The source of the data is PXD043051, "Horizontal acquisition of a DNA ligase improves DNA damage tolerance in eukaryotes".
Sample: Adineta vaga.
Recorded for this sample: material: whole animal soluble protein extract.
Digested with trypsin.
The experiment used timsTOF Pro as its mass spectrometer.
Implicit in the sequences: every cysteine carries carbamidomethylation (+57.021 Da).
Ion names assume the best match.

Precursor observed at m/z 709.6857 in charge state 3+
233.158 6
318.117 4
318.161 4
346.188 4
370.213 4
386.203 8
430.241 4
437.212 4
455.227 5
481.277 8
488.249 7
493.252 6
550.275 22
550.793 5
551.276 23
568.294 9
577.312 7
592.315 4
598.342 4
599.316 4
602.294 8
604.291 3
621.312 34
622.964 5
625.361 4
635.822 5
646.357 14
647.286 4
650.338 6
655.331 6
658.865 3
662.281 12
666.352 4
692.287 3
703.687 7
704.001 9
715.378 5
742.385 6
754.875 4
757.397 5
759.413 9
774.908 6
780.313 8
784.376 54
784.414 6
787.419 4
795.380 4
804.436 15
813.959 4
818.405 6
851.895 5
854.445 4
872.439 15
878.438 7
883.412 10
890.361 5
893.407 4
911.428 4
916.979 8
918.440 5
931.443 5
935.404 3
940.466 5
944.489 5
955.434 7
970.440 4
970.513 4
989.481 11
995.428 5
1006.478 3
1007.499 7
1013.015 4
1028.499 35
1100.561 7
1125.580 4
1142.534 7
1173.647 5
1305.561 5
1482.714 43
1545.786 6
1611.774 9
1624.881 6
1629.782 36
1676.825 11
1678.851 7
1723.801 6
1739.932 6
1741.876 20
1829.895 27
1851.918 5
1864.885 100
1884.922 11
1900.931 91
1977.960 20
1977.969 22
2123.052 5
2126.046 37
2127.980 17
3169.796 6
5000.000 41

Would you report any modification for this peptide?
No, none to report.

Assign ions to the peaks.
- y3, 346.188
- y4, 493.252
- y5, 550.275
- y6, 621.312
- y7, 784.376
- y8, 931.443
- y9, 1028.499
- y10, 1142.534
- y11^2+, 635.822
- y15, 1741.876
- b4, 386.203
- b6, 646.357
- y6-NH3, 604.291
- y14-NH3, 1611.774
- b5-H2O, 481.277
- parent-H2O^3+, 703.687

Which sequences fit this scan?
NIASLFPNKNPFYAGFGNR (0.90)

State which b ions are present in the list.
b4 and b6.

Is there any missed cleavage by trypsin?
Total missed: 1 (after K9).